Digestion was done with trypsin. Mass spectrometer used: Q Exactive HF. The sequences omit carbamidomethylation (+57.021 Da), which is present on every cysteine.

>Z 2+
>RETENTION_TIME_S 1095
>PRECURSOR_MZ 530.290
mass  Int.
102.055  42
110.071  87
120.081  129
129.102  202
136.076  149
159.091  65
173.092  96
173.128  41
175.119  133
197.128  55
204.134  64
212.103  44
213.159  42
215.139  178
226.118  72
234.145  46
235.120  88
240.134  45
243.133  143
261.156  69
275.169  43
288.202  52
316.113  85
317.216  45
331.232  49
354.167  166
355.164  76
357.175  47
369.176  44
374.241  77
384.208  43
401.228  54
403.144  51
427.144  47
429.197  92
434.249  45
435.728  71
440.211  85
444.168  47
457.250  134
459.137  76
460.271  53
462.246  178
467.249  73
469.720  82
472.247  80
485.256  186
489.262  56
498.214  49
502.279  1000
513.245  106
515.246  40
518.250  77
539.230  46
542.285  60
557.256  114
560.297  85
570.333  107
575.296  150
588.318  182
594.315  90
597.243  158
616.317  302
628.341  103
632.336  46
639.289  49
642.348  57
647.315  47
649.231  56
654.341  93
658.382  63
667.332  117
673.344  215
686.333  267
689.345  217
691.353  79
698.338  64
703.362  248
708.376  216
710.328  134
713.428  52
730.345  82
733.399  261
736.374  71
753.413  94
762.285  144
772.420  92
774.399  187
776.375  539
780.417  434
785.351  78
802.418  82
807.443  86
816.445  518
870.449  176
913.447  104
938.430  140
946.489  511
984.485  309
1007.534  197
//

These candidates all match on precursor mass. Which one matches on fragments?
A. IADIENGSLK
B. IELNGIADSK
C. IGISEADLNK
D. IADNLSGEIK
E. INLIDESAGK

Choice C (IGISEADLNK).

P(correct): 99%
Peak annotations: 261.156 y2; 374.241 y3; 489.262 y4; 560.297 y5; 689.345 y6; 776.375 y7; 946.489 y9; 686.333 b7; 913.447 b9; 129.102 y1-H2O; 472.247 y4-NH3; 542.285 y5-H2O; 102.055 Imm-E